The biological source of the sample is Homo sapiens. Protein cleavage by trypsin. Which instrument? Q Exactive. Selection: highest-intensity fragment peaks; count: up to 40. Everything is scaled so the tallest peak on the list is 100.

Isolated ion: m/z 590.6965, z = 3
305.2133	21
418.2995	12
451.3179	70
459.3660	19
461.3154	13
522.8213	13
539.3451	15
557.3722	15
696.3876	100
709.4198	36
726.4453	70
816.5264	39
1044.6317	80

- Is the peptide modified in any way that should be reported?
  Yes. Reportable: a TMTpro tag on the N-terminus and a TMTpro tag on K9.

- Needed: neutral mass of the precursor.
  1769.068 Da [(m/z − 1.00728) × 3].

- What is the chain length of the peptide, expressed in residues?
  Its length is 9 residues.

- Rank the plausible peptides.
  (tmtpro)-RILELDQFK(tmtpro)
Assignment confidence: 98%

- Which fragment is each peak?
  1044.6317: b6+ | 451.3179: y1+ | 726.4453: y3+ | 816.5264: b4+ | 709.4198: y3-NH3+ | 305.2133: tag ion | 557.3722: b2-NH3+ | 461.3154: b1+ | 522.8213: b6++

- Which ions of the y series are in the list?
  y1 and y3.

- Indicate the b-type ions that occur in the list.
  b1, b4 and b6.

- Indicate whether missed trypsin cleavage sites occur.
  Missed after R1; count 1.